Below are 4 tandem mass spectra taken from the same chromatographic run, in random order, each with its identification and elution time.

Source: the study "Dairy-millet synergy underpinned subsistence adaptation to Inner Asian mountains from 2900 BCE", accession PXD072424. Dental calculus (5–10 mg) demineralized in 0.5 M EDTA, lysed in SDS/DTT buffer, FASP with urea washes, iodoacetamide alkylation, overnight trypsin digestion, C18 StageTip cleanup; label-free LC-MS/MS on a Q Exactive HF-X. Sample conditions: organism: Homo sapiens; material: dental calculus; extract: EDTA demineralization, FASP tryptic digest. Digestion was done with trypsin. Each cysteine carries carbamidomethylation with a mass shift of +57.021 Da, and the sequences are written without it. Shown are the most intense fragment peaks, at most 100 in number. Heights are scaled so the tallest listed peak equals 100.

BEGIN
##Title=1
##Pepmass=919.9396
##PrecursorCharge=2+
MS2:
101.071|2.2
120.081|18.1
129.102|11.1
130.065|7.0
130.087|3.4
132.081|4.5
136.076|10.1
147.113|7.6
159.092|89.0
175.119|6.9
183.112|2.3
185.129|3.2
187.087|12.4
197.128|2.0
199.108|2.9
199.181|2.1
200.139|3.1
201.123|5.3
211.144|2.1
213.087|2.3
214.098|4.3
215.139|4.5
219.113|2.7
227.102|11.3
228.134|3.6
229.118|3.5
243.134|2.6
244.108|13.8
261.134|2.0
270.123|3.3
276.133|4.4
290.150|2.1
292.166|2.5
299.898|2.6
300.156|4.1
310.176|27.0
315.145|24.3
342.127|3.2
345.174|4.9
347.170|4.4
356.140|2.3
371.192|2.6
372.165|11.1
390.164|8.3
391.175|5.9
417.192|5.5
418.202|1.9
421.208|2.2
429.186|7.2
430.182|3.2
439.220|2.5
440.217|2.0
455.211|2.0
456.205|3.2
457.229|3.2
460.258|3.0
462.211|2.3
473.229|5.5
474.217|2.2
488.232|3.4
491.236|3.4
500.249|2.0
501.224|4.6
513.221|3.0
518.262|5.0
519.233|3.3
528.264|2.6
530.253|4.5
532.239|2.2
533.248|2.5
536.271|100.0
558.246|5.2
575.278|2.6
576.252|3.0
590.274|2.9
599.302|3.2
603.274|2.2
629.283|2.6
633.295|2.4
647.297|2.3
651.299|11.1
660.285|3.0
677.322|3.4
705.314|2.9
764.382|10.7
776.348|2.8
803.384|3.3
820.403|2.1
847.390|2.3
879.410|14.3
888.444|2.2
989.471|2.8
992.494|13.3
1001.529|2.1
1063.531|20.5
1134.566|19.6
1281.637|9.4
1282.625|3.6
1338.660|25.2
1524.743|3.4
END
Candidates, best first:
  AGWWGFAALDLDPEYK [99%]
Ions assigned: 101.07: a2, 120.08: imm. F, 129.10: y1-18, 130.09: y1-17, 136.08: imm. Y, 147.11: y1, 159.09: imm. W, 185.13: AL internal, 199.11: PE-28 internal, 201.12: LD-28 internal, 213.09: DP internal, 219.11: FA internal, 227.10: PE internal, 229.12: LD internal, 244.11: GW internal, 276.13: GFA internal, 290.15: FAA internal, 292.17: y2-18, 300.16: ALD internal, 310.18: y2, 315.15: b3, 347.17: GFAA internal, 371.19: AALD internal, 390.16: PEY internal, 391.18: WGF internal, 421.21: y3-18, 439.22: y3, 455.21: LDPE internal, 457.23: LDLD internal, 462.21: WGFA internal, 473.23: a4, 501.22: b4, 518.26: y4-18, 530.25: a5, 536.27: y4, 558.25: b5, 651.30: y5, 677.32: a6, 705.31: b6, 764.38: y6, 776.35: b7, 847.39: b8, 879.41: y7, 992.49: y8, 1063.53: y9, 1134.57: y10, 1281.64: y11, 1338.66: y12, 1524.74: y13
tR = 58.5 min

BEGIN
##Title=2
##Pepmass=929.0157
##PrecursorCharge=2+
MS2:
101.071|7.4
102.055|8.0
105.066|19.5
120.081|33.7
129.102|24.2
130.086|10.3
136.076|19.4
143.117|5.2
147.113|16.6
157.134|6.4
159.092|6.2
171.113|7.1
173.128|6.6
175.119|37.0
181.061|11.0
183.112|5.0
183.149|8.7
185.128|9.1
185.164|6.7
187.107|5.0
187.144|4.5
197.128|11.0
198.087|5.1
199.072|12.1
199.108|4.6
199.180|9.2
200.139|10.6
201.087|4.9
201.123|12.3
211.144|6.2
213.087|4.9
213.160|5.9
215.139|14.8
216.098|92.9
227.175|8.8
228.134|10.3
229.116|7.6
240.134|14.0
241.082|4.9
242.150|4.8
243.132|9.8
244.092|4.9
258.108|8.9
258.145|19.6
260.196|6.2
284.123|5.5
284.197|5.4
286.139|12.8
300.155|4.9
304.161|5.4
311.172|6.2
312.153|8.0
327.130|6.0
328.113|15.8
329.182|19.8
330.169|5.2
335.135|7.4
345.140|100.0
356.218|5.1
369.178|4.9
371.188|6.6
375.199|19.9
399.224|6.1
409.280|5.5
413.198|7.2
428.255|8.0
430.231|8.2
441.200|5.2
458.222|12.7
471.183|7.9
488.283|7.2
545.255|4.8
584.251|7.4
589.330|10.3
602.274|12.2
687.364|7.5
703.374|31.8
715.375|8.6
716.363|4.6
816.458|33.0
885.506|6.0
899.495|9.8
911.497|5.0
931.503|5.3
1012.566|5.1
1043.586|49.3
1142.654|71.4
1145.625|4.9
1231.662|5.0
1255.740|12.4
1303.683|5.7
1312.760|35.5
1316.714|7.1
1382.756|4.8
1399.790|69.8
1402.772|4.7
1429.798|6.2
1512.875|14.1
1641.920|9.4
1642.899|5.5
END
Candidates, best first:
  SQEISGIVNLINTIAER [90%]
Ions assigned: 101.07: imm. Q, 102.06: imm. E, 143.12: GI-28 internal, 157.13: IA-28 internal, 171.11: GI internal, 173.13: IS-28 internal, 175.12: y1, 183.11: IS-18 internal, 185.13: IA internal, 185.16: IV-28 internal, 187.14: TI-28 internal, 197.13: TI-18 internal, 198.09: b2-18, 199.07: b2-17, 199.18: LI-28 internal, 200.14: NL-28 internal, 201.09: AE internal, 201.12: IS internal, 213.16: IV internal, 215.14: TI internal, 216.10: b2, 227.18: LI internal, 228.13: NL internal, 240.13: ISG-18 internal, 243.13: EI internal, 258.11: QE internal, 258.15: ISG internal, 304.16: y2, 311.17: INT-18 internal, 312.15: EIS-18 internal, 327.13: b3-18, 328.11: b3-17, 329.18: INT internal, 330.17: EIS internal, 345.14: b3, 375.20: y3, 430.23: a4, 441.20: b4-17, 458.22: b4, 488.28: y4, 545.26: b5, 589.33: y5, 602.27: b6, 703.37: y6, 816.46: y7, 1043.59: y9, 1142.65: y10, 1255.74: y11, 1312.76: y12, 1382.76: y13-17, 1399.79: y13, 1512.88: y14, 1641.92: y15
tR = 58.7 min

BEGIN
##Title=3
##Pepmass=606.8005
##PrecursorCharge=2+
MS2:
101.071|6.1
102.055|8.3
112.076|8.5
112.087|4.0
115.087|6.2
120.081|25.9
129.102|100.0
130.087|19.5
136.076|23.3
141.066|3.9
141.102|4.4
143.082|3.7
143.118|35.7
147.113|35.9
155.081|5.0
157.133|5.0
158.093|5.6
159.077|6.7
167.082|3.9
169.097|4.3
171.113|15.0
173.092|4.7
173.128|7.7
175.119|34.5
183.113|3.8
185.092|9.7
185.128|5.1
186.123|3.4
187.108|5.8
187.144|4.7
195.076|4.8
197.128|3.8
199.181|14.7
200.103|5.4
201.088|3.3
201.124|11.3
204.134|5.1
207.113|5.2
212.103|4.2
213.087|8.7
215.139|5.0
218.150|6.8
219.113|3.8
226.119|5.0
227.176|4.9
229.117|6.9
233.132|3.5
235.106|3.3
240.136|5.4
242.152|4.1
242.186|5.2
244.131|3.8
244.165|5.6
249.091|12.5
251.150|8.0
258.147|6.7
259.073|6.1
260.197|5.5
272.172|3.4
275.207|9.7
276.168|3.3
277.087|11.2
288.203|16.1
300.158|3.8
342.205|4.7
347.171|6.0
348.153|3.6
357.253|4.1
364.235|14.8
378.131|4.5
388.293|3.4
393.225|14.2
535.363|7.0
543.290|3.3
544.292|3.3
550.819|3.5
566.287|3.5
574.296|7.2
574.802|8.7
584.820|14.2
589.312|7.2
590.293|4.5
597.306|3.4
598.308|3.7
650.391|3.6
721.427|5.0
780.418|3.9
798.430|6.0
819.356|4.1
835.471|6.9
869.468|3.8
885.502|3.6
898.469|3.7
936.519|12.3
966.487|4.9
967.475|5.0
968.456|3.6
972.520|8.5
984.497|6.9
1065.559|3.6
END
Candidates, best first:
  M[Oxidation]ETNADFLKK [99%]
Ions assigned: 102.06: imm. E, 120.08: imm. F, 129.10: y1-18, 130.09: y1-17, 147.11: y1, 213.09: b2-64, 249.09: a2, 259.07: b2-18, 275.21: y2, 277.09: b2, 378.13: b3, 388.29: y3, 535.36: y4, 574.80: prec-64^2, 650.39: y5, 721.43: y6, 835.47: y7, 936.52: y8, 1065.56: y9
tR = 24.4 min

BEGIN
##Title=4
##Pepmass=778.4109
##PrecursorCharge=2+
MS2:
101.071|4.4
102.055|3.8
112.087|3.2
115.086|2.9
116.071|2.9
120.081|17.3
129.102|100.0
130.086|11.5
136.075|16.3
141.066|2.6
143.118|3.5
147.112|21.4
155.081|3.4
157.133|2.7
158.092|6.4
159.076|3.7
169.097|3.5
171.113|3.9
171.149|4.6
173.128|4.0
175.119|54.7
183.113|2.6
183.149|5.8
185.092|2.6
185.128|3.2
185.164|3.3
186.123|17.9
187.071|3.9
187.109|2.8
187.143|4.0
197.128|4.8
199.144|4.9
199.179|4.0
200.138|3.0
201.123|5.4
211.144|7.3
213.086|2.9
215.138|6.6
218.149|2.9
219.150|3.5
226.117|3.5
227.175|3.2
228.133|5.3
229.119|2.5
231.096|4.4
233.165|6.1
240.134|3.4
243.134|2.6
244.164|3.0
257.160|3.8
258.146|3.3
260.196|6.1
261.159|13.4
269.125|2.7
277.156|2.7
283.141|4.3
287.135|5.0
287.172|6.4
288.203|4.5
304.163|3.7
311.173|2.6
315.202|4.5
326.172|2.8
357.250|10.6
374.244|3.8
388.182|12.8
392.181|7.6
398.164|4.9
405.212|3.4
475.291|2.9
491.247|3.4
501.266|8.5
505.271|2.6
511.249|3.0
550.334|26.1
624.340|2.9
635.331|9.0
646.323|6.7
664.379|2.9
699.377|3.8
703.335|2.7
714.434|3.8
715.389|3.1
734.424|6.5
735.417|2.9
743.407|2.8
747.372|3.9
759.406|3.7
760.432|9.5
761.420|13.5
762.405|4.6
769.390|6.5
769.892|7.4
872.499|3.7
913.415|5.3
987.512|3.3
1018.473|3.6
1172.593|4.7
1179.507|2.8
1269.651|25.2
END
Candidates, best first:
  TGKPGQDLLCEPLK [99%]
Ions assigned: 101.07: imm. Q, 102.06: imm. E, 129.10: y1-18, 130.09: y1-17, 141.07: b2-18, 147.11: y1, 159.08: b2, 260.20: y2, 287.17: b3, 357.25: y3, 635.33: y11^2, 646.32: y5, 699.38: y12^2, 759.41: y6, 769.89: prec-17^2, 872.50: y7, 987.51: y8, 1172.59: y10, 1269.65: y11
tR = 32.9 min